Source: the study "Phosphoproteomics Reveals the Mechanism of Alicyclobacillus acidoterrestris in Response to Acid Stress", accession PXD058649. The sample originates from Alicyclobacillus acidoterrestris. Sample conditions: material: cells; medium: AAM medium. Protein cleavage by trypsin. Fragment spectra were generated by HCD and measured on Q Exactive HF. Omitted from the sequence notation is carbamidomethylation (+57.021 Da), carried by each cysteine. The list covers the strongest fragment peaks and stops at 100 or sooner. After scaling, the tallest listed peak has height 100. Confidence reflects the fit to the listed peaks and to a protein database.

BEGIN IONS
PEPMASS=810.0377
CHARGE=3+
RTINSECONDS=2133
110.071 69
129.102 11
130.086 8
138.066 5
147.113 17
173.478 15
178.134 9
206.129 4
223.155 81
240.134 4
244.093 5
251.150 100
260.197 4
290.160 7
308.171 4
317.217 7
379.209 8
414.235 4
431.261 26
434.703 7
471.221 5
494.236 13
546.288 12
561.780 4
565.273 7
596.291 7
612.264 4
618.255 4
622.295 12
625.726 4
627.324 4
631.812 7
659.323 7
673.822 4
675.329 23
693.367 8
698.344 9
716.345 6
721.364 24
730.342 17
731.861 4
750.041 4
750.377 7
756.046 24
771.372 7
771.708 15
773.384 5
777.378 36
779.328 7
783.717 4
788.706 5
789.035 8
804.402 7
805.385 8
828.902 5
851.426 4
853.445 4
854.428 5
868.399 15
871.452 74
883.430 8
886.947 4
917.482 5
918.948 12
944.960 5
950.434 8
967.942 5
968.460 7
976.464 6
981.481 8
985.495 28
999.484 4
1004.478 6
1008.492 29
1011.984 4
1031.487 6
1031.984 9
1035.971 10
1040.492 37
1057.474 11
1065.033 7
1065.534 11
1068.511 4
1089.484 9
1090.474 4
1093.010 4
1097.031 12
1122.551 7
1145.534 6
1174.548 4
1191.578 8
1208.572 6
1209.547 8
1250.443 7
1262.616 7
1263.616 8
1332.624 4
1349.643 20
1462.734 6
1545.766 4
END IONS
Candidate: HLGADAGVM[+15.9949]ISAS[+79.9663]HNPVEDNGIK (prob. 99%)
Calculated mass: 2427.0890 Da | Precursor mass error: +0.9 ppm | Matched intensity: 76% | Backbone bonds with an ion: 19 of 22 | Measured neutral mass: 2427.091 Da | Order not fixed by the main ion series: H1-L2, A12-S13, P16-V17
Annotation:
- 251.150: b2
- 223.155: a2
- 871.452: y8
- 110.071: immonium H
- 1040.492: y21-H3PO4++
- 777.378: precursor-H3PO4+++
- 985.495: y9
- 431.261: y4
- 721.364: b8
- 675.329: y6
- 1349.643: y13-H3PO4
- 147.113: y1
- 730.342: b15-H3PO4++
- 868.399: b9
- 494.236: b5
- 546.288: y5
- 1097.031: y22-H3PO4++
- 918.948: y18-H3PO4++
- 622.295: b7
- 1057.474: y21-CH4SO++
- 129.102: y1-H2O
- 1035.971: b21-H3PO4++
- 1089.484: y21++
- 789.035: precursor-CH4SO+++ isotope
- 379.209: b4
- 1191.578: y11-H3PO4
- 805.385: y15-H3PO4++
- 130.086: y1-NH3
- 981.481: b10
- 1263.616: y12-H3PO4 isotope
- 693.367: a8
- 883.430: y17-H3PO4++
- 950.434: b19-H3PO4++
- 434.703: b9++
- 1262.616: y12-H3PO4
- 565.273: b6
- 317.217: y3
- 596.291: y11-H3PO4++
- 631.812: y12-H3PO4++
- 290.160: b3-H2O
- 968.460: y9-NH3
- 804.402: b9-CH4SO
- 1122.551: y10
- 779.328: b15++
- 1462.734: y14-H3PO4
- 976.464: y19-H3PO4++
- 1208.572: b13-H3PO4
- 854.428: y8-NH3
- 788.706: precursor-CH4SO+++
- 967.942: y18++
- 917.482: b10-CH4SO
- 244.093: int. GAD
- 853.445: y8-H2O
- 731.861: y14-H3PO4++
- 308.171: b3
- 561.780: y10++
- 1011.984: y20-H3PO4++
- 1068.511: b11
- 612.264: int. PVEDNG
- 414.235: y4-NH3
- 260.197: y2